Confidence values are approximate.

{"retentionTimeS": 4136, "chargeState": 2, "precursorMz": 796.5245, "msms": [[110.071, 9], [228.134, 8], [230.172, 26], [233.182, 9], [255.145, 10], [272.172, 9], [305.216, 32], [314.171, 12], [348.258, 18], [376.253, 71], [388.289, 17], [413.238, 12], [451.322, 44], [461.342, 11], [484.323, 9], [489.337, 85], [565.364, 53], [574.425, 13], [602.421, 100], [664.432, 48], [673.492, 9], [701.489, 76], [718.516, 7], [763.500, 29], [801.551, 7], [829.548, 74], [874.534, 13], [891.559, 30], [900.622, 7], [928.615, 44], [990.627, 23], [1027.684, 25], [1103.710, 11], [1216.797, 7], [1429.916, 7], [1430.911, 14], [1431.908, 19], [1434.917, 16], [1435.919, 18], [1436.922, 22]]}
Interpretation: [+304.2071]-ALLVQVVNK[+304.2071] - 99%
Mods: a TMTpro tag on the N-terminus and a TMTpro tag on K9; Chemical formula: C61[13C]14H132N14[15N]4O18; Calculated mass: 1591.0318 Da; Explained intensity: 80%; Backbone bonds with an ion: 8 of 8; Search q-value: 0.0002; Observed mass: 1591.034 Da; Order not fixed by the main ion series: none
Peaks accounted for:
228.134  int(VQ)
305.216  tag ion
348.258  a1
376.253  b1
451.322  y1
461.342  a2
489.337  b2
565.364  y2
574.425  a3
602.421  b3
664.432  y3
673.492  a4
701.489  b4
763.500  y4
801.551  a5
829.548  b5
874.534  y5-NH3
891.559  y5
900.622  a6
928.615  b6
990.627  y6
1027.684  b7
1103.710  y7
1216.797  y8

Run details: The sample is from Homo sapiens. Experimental condition: material: cells. Digestion was done with trypsin. Tandem mass spectra were obtained by HCD.